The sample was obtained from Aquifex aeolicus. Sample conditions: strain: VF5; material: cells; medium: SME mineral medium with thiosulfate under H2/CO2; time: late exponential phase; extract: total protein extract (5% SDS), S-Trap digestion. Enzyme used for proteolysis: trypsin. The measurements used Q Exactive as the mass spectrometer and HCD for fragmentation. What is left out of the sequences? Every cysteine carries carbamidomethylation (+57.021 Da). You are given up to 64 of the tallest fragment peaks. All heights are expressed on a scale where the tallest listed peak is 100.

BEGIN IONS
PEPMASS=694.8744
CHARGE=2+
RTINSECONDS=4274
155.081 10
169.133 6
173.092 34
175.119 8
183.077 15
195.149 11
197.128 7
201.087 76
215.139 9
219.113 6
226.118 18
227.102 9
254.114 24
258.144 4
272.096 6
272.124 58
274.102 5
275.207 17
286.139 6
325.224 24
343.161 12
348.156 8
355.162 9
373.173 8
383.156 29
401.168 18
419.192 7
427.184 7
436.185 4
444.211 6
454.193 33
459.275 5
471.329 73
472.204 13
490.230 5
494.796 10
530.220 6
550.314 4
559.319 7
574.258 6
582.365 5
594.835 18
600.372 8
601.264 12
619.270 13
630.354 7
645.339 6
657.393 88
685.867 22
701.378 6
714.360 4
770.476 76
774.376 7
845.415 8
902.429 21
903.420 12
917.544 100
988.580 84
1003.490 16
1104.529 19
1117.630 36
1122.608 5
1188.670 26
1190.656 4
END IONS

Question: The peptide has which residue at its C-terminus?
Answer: Lysine, symbol K.

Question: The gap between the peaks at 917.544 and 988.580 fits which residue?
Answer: The observed gap, 71.036, agrees with the residue mass of alanine (A), 71.037.

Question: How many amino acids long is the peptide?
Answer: It has 13 residues.

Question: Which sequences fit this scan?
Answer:
1) EAAEAFLGEPVKK (near certain, 99%)

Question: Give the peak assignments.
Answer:
  917.544 y8
  657.393 y6
  988.580 y9
  201.087 b2
  770.476 y7
  471.329 y4
  272.124 b3
  1117.630 y10
  173.092 a2
  454.193 b5-H2O
  383.156 b4-H2O
  1188.670 y11
  254.114 b3-H2O
  325.224 PVK internal
  685.867 precursor-H2O++
  594.835 y11++
  401.168 b4
  275.207 y2
  183.077 b2-H2O
  472.204 b5
  619.270 b6
  343.161 AAEA internal
  601.264 b6-H2O
  494.796 y9++
  227.102 EP internal
  348.156 EAF internal
  373.173 a4
  600.372 y5
  630.354 y12++
  197.128 PV internal
  559.319 y10++
  419.192 AEAF internal
  169.133 PV-CO internal
  444.211 a5
  219.113 AF internal
  459.275 y8++
  582.365 y5-H2O
  550.314 y10-H2O++

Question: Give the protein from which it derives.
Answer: Chaperone protein DnaK (dnaK, O67118), residues 129 to 141.

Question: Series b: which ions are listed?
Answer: b2, b3, b4, b5 and b6.